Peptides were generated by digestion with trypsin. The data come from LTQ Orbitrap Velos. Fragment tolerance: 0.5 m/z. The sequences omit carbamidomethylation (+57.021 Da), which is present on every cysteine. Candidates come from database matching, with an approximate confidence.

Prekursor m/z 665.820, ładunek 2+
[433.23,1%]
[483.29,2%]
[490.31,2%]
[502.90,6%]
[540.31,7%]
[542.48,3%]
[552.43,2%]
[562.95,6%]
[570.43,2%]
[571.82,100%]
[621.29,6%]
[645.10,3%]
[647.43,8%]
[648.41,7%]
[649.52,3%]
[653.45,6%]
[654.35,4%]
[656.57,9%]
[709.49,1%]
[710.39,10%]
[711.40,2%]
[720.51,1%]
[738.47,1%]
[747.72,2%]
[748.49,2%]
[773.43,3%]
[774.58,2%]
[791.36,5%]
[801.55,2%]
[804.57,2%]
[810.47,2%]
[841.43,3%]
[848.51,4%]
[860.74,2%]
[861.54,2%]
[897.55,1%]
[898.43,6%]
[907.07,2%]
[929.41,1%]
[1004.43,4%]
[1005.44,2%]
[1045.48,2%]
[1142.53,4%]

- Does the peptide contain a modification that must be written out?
  Yes, the peptide has a heavy SILAC label on R13.

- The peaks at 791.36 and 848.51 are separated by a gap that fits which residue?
  With a residue mass of 57.02, glycine (G) matches the gap of 57.15.

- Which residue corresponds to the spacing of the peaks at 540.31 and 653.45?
  The gap amounts to 113.14; the matching residue is leucine or isoleucine (L/I) at residue mass 113.08.

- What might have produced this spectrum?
  GMPFGMGLGNTSR(+6) - confident, 99%

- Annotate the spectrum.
  y4 at 483.29, y5 at 540.31, y11(2+) at 571.82, b6 at 621.29, y6 at 653.45, prec-H2O(2+) at 656.57, y7 at 710.39, y7 iso1 at 711.40, b8-H2O at 773.43, b8 at 791.36, y8 at 841.43, b9 at 848.51, y9 at 898.43, y11 at 1142.53

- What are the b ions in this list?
  b6, b8 and b9.